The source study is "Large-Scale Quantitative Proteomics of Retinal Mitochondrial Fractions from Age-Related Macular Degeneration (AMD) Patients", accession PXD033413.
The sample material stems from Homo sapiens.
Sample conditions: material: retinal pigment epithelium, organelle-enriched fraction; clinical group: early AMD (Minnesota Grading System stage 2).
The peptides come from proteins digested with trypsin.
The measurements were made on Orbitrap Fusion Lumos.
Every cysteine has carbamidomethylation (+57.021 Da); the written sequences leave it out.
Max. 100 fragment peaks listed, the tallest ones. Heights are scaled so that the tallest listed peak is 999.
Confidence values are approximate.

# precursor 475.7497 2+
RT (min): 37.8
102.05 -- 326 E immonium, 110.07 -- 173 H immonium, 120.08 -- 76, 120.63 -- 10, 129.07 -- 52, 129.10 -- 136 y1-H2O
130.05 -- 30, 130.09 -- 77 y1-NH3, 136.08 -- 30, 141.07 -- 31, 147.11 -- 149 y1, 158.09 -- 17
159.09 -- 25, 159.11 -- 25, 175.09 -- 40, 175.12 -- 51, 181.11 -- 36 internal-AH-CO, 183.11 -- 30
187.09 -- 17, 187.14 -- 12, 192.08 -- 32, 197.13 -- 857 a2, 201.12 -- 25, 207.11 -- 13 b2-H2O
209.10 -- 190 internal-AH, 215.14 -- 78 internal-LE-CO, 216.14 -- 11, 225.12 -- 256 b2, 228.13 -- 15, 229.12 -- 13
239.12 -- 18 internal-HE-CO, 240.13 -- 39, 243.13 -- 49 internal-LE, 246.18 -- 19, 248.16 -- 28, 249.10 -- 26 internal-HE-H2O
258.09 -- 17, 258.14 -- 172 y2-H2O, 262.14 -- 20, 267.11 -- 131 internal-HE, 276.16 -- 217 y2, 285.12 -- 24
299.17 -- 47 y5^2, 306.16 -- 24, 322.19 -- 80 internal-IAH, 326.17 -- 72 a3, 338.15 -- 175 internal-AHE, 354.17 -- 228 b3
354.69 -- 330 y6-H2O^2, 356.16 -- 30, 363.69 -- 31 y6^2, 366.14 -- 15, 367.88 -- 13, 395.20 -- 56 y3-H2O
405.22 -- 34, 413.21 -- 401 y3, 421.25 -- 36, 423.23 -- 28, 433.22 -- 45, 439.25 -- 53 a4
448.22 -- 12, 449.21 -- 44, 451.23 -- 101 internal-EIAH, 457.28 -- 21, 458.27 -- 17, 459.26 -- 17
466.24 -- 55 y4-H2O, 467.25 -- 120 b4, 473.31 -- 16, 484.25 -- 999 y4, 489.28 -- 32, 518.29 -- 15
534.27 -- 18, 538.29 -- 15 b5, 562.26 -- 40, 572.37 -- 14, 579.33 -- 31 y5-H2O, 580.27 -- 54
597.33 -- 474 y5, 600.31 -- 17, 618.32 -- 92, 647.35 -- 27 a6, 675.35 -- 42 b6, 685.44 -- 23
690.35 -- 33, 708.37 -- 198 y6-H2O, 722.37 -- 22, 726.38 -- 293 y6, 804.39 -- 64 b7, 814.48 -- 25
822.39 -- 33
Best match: (-17.03)-QLEIAHEK, 99%
Formula: C42H67N11O14
Calculated monoisotopic mass: 949.4869 Da
Error: -2.2 ppm
Intensity explained: 82%
Bonds covered: 6 of 7
Source protein: Alpha-2-macroglobulin receptor-associated protein (LRPAP1, P30533)
Protein positions: 297-304